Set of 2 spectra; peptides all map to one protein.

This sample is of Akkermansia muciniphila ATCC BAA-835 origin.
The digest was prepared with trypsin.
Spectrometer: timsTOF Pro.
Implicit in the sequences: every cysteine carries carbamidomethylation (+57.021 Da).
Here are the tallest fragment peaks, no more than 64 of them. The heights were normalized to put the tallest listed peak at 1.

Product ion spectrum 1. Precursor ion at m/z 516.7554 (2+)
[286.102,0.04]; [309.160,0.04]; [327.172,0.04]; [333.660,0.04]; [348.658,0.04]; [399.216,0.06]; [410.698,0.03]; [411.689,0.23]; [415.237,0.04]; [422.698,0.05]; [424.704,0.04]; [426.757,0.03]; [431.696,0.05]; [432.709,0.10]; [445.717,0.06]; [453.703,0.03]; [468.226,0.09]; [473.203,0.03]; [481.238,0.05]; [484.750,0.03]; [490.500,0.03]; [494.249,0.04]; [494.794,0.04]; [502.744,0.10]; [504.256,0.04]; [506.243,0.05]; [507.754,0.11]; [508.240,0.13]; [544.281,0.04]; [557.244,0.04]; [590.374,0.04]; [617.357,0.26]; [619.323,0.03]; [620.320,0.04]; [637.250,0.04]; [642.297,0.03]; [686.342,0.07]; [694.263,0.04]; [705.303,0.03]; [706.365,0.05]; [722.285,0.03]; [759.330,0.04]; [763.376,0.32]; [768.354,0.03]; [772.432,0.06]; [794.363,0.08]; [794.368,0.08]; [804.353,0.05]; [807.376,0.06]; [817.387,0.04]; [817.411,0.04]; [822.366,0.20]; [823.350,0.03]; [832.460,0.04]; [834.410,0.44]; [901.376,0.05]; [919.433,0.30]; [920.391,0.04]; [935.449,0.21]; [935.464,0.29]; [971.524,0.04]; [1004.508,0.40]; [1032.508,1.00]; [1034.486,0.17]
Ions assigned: y4+ (506.243), y5+ +L (619.323), y6+ +S (706.365), y7+ +G (763.376), y8+ +A (834.410), y9+ +T (935.464), y9++ (468.226), b4+ (327.172), y8-NH3+ (817.387), b4-H2O+ (309.160), p-H2O++ (507.754), p-NH3++ (508.240), p+ (1032.508)
Call: PTAGSLEAMR 0.90

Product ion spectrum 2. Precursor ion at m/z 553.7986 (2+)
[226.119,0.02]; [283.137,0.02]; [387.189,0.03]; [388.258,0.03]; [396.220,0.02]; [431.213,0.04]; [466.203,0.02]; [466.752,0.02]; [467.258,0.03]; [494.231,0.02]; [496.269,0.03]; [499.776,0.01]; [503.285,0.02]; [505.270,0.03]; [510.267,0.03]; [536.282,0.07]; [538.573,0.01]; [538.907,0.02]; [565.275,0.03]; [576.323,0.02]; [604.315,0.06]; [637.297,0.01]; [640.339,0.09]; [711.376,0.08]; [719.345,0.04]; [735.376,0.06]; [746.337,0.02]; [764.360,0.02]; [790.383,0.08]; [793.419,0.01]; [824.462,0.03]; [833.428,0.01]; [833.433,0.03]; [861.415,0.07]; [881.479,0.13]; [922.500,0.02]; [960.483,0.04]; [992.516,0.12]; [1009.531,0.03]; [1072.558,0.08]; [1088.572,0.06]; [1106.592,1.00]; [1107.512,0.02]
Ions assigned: y4+ (388.258), y5+ +D (503.285), y6+ +H (640.339), y7+ +A (711.376), y8+ +L (824.462), y9+ +G (881.479), y10+ +Q (1009.531), y10++ (505.270), b2+ +PQ (226.119), b3+ +G (283.137), b4+ +L (396.220), b5+ +A (467.258), b6+ +H (604.315), b7+ +D (719.345), b8+ +A (790.383), b9+ +A (861.415), b9++ (431.213), b10+ +V (960.483), y10-NH3+ (992.516), y10-H2O++ (496.269), b8-NH3++ (387.189), a6+ (576.323), a9+ (833.428), p+ (1106.592)
Call: PQGLAHDAAVK 0.99

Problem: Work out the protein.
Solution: Uncharacterized protein (Amuc_1473, B2UL22).

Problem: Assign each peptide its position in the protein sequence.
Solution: PQGLAHDAAVK (109-119), PTAGSLEAMR (290-299).

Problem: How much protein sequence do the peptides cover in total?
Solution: The protein has 408 residues and they cover 21 of them (5%).